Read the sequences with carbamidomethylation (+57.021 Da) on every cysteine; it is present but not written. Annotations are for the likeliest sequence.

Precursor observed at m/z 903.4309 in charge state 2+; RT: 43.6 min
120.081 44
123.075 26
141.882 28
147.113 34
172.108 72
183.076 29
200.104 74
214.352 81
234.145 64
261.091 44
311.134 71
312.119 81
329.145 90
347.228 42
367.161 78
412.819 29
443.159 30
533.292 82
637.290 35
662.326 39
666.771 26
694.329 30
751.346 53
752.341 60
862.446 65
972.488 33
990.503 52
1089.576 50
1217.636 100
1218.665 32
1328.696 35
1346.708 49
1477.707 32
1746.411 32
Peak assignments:
ion	m/z
y1	147.113
a2	172.108
b2-NH3	183.076
b2	200.104
y2	234.145
internal-EM	261.091
b3-H2O	311.134
b3-NH3	312.119
b3	329.145
y3	347.228
b4-NH3	443.159
y5	533.292
y6	662.326
y8	862.446
y9-H2O	972.488
y9	990.503
y10	1089.576
y12	1217.636
y14	1477.707
Proposed peptides:
* QAEMEGAVQSIQ(deam)GELSK [confident, 98%]
Modified residues: deamidation on Q12 | Chemical formula: C74H124N20O30S | Error: -2.2 ppm | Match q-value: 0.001 | Organism: Homo sapiens | Order taken from the database: Q1-A2, M4-E5, G6-A7, S10-I11, G13-E14

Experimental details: Organism of origin: Homo sapiens. Experimental condition: material: nuclear extract; genotype: doxycycline-inducible 3xFlag-VCX3A; extract: anti-Flag immunoprecipitate. Proteins were digested with trypsin. The spectra come from Q Exactive HF, and fragmentation was by HCD.